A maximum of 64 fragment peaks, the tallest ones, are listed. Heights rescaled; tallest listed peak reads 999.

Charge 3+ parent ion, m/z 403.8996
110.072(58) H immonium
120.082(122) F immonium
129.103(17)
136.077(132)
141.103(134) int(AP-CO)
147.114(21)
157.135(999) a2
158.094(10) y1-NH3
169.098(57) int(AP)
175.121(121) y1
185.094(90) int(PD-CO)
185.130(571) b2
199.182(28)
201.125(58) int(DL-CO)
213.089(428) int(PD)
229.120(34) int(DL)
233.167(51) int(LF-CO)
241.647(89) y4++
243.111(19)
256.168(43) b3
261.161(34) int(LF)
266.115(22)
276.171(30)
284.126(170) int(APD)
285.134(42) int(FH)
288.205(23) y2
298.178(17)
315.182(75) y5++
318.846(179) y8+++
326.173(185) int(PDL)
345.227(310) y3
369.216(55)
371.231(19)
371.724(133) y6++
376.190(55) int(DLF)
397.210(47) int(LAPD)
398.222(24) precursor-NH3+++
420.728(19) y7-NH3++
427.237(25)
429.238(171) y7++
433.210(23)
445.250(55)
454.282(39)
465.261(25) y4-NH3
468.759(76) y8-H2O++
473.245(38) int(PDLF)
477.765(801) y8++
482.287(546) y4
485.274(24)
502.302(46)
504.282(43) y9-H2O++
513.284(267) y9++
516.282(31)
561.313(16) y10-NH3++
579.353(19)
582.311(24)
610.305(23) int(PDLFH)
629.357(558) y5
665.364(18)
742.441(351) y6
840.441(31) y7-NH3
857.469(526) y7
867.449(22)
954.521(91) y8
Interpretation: ALAPDLFHGLR
Conf.: very high
Error: +8.6 ppm
Bond coverage: 9 of 10
Protein: Leucine-rich repeat transmembrane neuronal protein 1 (LRRTM1, Q86UE6)
Protein positions: 151-161
Order not fixed by the main ion series: A1-L2

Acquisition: Taxonomy: Homo sapiens. The fragments were produced by HCD.